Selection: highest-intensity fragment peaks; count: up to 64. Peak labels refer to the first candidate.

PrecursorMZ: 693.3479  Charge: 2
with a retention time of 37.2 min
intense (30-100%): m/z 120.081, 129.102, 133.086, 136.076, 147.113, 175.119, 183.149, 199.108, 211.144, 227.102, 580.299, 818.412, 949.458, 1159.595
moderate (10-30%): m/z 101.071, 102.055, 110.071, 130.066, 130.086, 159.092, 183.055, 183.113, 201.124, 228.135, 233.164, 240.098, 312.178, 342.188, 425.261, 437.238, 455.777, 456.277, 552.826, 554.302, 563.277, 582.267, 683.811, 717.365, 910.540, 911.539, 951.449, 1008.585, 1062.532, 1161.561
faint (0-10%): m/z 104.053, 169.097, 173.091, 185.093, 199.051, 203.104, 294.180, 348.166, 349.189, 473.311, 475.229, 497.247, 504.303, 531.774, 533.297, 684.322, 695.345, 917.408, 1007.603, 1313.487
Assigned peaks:
| m/z | ion |
|---|---|
| 175.119 | y1 +R |
| 312.178 | y2 +H |
| 425.261 | y3 +L |
| 554.302 | y4 +E |
| 717.365 | y5 +Y |
| 818.412 | y6 +T |
| 949.458 | y7 +M |
| 475.229 | y7++ |
| 1062.532 | y8 +L |
| 531.774 | y8++ |
| 1159.595 | y9 +P |
| 580.299 | y9++ |
| 227.102 | b2 +PE |
| 437.238 | b4 +PL |
| 199.108 | a2 |
| 183.149 | int PL-CO |
| 211.144 | int PL |
| 102.055 | imm. E |
| 104.053 | imm. M |
| 110.071 | imm. H |
| 136.076 | imm. Y |
Proposed sequence: PEPLMTYELHR
Posterior probability: 99%
Modifications: none
Elemental formula: C62H96N16O18S
Calculated mass: 1384.6809 Da
Bond coverage: 9 of 10
Organism: Mus musculus
Neutral mass: 1384.681 Da
Stretches of unproven order: P1-E2

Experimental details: The specimen is from Mus musculus. Sample details: strain: B16F10; material: cells; genotype: stable expression of TurboID-MFN2; extract: streptavidin pull-down of biotinylated proteins. Proteins were subjected to digestion with trypsin. The instrument in this experiment was Q Exactive; ions were fragmented by HCD.